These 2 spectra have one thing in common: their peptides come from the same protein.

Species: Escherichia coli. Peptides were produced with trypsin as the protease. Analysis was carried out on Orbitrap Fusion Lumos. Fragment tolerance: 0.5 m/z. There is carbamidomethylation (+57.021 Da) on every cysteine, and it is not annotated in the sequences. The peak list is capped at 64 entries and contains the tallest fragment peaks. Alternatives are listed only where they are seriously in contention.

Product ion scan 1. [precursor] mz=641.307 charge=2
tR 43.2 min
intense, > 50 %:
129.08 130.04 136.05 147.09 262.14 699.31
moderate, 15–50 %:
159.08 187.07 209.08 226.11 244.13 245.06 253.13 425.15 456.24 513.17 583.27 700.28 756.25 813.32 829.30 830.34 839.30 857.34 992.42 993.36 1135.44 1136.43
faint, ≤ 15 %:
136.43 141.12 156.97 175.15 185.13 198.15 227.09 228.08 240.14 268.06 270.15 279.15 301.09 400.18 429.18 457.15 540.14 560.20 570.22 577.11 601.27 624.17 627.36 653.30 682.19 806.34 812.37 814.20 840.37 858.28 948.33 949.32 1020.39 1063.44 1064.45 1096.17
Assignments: 129.08 y1-18 | 136.05 imm(Y) | 147.09 y1 | 159.08 a2 | 187.07 b2 | 244.13 y2-18 | 262.14 y2 | 425.15 y3 | 456.24 b4 | 583.27 y5 | 682.19 b6-17 | 699.31 b6 | 700.28 b6+i | 756.25 b7 | 839.30 b8-18 | 857.34 b8 | 858.28 b8+i | 1020.39 b9 | 1135.44 b10 | 1136.43 b10+i
Putative peptide: GELRQDGTYDK [secure]

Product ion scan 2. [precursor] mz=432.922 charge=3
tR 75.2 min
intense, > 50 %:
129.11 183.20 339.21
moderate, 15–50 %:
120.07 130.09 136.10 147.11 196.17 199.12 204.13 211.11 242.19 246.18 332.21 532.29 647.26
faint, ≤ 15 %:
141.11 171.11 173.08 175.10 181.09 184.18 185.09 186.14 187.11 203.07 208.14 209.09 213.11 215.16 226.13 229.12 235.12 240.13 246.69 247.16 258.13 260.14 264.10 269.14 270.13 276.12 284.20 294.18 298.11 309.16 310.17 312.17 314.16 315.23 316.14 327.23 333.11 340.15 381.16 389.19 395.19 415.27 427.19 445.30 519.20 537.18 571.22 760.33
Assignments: 129.11 y1-18 | 147.11 y1 | 183.20 a2 | 186.14 y2-18 | 187.11 y2-17 | 204.13 y2 | 211.11 b2 | 314.16 y3-18 | 332.21 y3 | 339.21 b3 | 445.30 y4 | 532.29 y5 | 537.18 b5 | 647.26 y6
Putative peptide: PIQPTLDSLKGK [secure]

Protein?
Lysine/arginine/ornithine-binding periplasmic protein (argT, P09551).

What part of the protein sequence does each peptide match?
PIQPTLDSLKGK (123-134), GELRQDGTYDK (237-247).

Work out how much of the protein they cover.
9%, that is 23 of 260 residues.